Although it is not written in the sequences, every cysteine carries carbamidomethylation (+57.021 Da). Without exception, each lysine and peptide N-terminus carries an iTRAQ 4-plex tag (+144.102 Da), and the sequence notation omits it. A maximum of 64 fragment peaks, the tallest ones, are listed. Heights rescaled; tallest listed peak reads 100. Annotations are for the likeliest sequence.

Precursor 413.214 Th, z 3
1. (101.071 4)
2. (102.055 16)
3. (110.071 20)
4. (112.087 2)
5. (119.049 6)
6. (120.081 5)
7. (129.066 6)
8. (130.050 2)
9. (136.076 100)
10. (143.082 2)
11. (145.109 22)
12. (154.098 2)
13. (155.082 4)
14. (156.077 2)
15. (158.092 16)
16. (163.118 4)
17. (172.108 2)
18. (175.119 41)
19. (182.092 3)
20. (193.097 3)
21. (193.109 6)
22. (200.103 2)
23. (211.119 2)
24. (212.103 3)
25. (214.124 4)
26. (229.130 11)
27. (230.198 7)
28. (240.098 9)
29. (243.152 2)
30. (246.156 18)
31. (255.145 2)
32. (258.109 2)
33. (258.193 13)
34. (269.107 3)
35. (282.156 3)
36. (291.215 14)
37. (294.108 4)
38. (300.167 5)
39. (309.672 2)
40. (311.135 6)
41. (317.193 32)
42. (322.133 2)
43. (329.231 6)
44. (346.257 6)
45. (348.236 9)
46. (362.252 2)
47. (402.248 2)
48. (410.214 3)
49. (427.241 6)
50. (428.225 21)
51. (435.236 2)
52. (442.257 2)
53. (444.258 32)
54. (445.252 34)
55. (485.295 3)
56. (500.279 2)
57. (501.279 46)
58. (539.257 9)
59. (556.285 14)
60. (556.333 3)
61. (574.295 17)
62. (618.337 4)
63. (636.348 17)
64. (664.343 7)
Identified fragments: y1 +R 175.119; y2 +A 246.156; y3 +A 317.193; y4 +Q 445.252; y5 +E 574.295; b1 +I 258.193; b2 +A 329.231; b3 +D 444.258; b4 +G 501.279; b5 +Y 664.343; y1-NH3 158.092; y2-NH3 229.130; y3-NH3 300.167; y4-H2O 427.241; y4-NH3 428.225; y5-H2O 556.285; a1 230.198; a5 636.348; AA internal 143.082; QA-CO internal 172.108; QA internal 200.103; EQ-H2O internal 240.098; EQ internal 258.109; Imm-Q 101.071; Imm-E 102.055; Imm-R-NH3 112.087; Imm-Y 136.076; tag ion 145.109
Best match: IADGYEQAAR
Match probability: 0.99
Mods: only the fixed ones; Elemental formula: C50[13C]3H84N15[15N]O18; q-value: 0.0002; Source protein: T-complex protein 1 subunit epsilon (Cct5, P80316); Taxon: Mus musculus; Measured neutral mass: 1236.620 Da

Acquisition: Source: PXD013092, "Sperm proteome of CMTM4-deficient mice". The analysed material came from Mus musculus. Experimental condition: material: sperm; itraq mix: Cmtm4 knockout and wild type. Cleavage enzyme: trypsin. For these measurements the instrument was Q Exactive.